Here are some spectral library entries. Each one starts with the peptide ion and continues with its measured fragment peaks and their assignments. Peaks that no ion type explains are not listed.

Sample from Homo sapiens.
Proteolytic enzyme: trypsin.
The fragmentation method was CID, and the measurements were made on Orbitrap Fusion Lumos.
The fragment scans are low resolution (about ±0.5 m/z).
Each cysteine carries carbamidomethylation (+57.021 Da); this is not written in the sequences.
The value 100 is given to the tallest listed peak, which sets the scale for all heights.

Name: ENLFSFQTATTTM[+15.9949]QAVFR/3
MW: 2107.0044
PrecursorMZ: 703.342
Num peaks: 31
322.13 100 y2
339.15 38 b3-H2O
357.11 17 b3
421.19 43 y3
422.19 10 y3 iso1
486.16 43 b4-H2O
492.37 18 y4
504.15 12 b4
611.70 26 b11-H2O(2+)
620.28 16 y5
621.12 7 y5 iso1
621.95 22 y11(2+)
676.94 22 y12-H2O(2+)
685.60 77 y12(2+)
750.48 20 y13-H2O(2+) or y6-NH3
767.33 14 y6
768.41 7 y6 iso1
793.94 26 y14-H2O(2+)
803.04 41 y14(2+)
835.57 29 b15-H2O(2+)
844.56 63 b15(2+)
866.40 9 b7
867.57 28 y15-H2O(2+)
868.51 41 y7
869.51 9 y7 iso1
876.39 25 y15(2+)
884.87 19 b16-H2O(2+)
893.90 44 b16(2+)
967.36 38 b8 or b17(2+)
1038.44 12 b9
1070.53 17 y9
Chance of being right: 99%